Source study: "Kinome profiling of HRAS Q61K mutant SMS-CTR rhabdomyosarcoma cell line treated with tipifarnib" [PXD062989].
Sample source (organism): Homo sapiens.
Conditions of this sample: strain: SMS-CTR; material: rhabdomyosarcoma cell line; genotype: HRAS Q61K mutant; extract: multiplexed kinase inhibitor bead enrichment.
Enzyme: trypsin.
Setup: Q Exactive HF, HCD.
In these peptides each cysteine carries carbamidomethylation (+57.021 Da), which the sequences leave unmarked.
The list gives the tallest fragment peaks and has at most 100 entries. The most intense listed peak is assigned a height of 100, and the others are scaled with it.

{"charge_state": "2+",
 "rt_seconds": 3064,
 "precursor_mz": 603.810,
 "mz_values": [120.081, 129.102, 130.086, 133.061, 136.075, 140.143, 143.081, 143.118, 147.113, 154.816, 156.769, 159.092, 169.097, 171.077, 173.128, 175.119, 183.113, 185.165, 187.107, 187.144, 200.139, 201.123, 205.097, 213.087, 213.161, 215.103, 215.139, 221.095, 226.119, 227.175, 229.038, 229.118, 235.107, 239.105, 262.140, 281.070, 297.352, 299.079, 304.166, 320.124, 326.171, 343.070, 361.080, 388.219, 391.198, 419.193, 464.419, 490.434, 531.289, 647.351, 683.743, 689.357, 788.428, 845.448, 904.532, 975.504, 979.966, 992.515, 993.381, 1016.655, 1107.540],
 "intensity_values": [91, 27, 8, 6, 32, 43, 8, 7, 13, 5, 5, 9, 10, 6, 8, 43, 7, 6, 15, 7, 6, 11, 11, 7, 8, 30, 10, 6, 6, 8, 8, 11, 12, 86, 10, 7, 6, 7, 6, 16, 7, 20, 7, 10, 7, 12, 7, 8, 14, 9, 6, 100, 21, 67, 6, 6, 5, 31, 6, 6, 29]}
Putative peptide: VDFGVSAQLDR
Reliability: very high
Modified residues: none
Calculated mass: 1205.6041 Da
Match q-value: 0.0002
Precursor neutral mass: 1205.605 Da
Termini: one end was not made by the enzyme
Ion assignments:
* 120.08 = F immonium
* 175.12 = y1
* 187.11 = a2
* 201.12 = int(LD-CO)
* 205.10 = int(FG)
* 215.10 = b2
* 229.12 = int(LD)
* 304.17 = int(FGV)
* 320.12 = int(DFG)
* 391.20 = a4
* 419.19 = b4
* 531.29 = y4
* 689.36 = y6
* 788.43 = y7
* 845.45 = y8
* 992.52 = y9
* 1107.54 = y10